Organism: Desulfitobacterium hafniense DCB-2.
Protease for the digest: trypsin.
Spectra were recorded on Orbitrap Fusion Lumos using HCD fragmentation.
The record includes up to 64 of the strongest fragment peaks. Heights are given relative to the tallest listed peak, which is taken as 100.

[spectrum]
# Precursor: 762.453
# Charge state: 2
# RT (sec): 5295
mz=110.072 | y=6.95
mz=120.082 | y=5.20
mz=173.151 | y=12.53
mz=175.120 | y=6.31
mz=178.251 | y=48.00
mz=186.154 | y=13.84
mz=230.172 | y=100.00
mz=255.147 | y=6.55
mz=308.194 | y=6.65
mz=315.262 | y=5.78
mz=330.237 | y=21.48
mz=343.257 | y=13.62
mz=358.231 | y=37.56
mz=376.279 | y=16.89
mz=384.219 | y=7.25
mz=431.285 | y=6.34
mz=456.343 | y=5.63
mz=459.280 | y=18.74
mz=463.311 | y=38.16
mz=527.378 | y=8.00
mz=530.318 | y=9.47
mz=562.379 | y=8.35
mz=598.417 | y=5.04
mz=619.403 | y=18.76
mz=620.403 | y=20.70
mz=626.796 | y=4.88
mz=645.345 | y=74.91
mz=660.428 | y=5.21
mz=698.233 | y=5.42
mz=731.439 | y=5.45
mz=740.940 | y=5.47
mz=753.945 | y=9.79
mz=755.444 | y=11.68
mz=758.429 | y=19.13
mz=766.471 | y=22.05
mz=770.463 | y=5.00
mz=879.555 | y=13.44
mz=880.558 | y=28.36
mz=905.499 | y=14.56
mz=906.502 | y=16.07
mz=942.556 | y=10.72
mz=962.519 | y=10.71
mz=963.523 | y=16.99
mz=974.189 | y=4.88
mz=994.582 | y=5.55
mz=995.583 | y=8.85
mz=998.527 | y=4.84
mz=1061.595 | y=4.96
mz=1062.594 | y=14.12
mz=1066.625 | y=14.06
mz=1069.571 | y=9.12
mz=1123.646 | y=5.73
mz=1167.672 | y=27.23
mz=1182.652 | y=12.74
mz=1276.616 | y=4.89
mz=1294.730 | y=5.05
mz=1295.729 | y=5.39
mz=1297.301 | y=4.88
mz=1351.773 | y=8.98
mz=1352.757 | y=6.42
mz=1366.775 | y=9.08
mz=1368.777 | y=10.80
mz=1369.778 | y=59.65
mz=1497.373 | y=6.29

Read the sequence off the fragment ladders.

Precursor neutral mass is 1522.891 Da (m/z 762.453, charge state 2+).

y-ion ladder, read starting at the C-terminus, from H2O plus a proton (19.018):
y1 376.279: +357.261 = K(+229.16)
y2 463.311: +87.032 = S
y3 562.379: +99.068 = V
y4 619.403: +57.024 = G
y5 766.471: +147.068 = F
y6 879.555: +113.084 = L/I
y7 994.582: +115.027 = D
Step from the last y ion to MH+: 529.32 = an open gap

From the N-terminus, the b series, with one proton (1.007) as its origin:
b1 358.231: +357.224 = Q with the terminal +229.16
b2 459.280: +101.049 = T
b3 530.318: +71.038 = A
b4 645.345: +115.027 = D
b5 758.429: +113.084 = L/I
b6 905.499: +147.070 = F
b7 962.519: +57.020 = G
b8 1061.595: +99.076 = V
Difference between MH+ less water and the last b ion: 444.29 = maybe K(+229.16) + S; order not shown

This spectrum was matched to (+229.16)-QTADIFGVSK(+229.16), which has a computed mass of 1522.876 Da. The mass differences alone cannot distinguish L from I.

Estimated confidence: confident, 99%
Assigned peaks: imm(F) (120.082), whole tag (230.172), a(1) (330.237), b(1) (358.231), y(1) (376.279), a(2) (431.285), b(2) (459.280), y(2) (463.311), b(3) (530.318), y(3) (562.379), y(4) (619.403), b(4) (645.345), b(5) (758.429), y(5) (766.471), y(6) (879.555), b(6) (905.499), b(6) M+1 (906.502), b(7) (962.519), y(7) (994.582), b(8) (1061.595)